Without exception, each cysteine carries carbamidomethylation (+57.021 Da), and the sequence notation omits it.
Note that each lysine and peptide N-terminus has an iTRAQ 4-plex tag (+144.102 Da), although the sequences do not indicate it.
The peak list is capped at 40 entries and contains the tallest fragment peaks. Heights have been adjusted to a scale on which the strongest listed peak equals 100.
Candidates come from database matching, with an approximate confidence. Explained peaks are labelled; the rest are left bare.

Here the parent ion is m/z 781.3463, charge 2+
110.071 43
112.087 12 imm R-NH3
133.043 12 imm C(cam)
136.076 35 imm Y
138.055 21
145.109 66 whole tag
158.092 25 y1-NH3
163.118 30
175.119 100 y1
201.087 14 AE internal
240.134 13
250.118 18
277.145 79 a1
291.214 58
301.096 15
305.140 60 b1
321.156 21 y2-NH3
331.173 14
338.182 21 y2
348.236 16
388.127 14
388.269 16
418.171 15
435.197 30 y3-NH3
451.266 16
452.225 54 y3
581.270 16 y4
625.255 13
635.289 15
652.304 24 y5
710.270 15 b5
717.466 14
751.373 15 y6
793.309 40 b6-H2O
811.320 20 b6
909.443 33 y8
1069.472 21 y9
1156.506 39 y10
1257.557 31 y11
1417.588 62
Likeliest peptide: CTSCGTVAENYR
Assignment confidence: very strong
Formula: C59[13C]3H100N19[15N]O23S2
Calculated mass: 1560.6783 Da
Precursor mass error: -0.1 ppm
Matched intensity: 67%
Cleavages seen: 11 of 11
Protein match: NAD-dependent protein deacylase sirtuin-5, mitochondrial (Sirt5, Q8K2C6)
Residues: 166-177
Species: Mus musculus
Neutral mass: 1560.678 Da
Residues whose order the peaks leave open: none

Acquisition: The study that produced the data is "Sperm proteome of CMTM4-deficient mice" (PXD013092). The sample was sourced from Mus musculus. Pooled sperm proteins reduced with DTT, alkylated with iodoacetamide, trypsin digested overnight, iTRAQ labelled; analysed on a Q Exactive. Sample details: material: sperm; itraq mix: Cmtm4 knockout and wild type. Enzyme: trypsin. The measurements were made on Q Exactive.